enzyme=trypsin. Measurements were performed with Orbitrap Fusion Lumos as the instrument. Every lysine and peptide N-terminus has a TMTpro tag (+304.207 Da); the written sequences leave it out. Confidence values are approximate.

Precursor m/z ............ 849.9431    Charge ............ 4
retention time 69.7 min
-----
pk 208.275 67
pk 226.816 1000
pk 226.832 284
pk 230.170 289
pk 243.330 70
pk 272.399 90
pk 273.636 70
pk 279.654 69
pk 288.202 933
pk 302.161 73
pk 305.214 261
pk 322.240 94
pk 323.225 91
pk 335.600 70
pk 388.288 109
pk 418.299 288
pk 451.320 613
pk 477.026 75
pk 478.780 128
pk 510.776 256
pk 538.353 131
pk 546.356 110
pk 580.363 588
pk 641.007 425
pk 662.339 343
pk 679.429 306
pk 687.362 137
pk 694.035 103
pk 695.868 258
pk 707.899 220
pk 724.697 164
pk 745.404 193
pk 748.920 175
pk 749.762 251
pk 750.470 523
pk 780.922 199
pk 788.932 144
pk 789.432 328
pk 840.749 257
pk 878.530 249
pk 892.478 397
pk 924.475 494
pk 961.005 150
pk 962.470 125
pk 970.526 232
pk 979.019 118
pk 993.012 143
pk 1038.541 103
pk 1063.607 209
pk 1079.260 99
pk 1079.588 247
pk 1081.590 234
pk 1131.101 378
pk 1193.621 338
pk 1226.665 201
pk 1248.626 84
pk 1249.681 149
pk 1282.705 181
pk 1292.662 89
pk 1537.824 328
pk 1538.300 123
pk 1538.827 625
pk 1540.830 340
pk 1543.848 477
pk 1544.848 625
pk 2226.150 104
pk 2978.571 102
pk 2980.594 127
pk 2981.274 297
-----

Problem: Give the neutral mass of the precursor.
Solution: From (m/z − 1.00728) × 4 we get 3395.743 Da.

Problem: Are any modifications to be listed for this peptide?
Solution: Modified: yes (oxidation on M1).

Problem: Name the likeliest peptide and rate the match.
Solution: M(+15.99)RPSLDIEQVATGEHWYGQQAVEK
Conf.: confident, 99%
Other candidates: -

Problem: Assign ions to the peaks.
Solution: 451.32 [y(1)]; 580.36 [y(2)]; 750.47 [y(4)]; 924.48 [b(14)++]; 662.34 [b(15)+++]; 679.43 [y(3)]; 305.21 [cleaved tag]; 695.87 [b(9)++]; 510.78 [b(6)++]; 878.53 [y(5)]; 1063.61 [y(7)]; 1226.67 [y(8)]; 780.92 [b(11)++]; 745.40 [b(10)++]; 993.01 [b(15)++]; 687.36 [b(9)-NH3++]

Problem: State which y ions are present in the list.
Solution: y1, y2, y3, y4, y5, y7 and y8.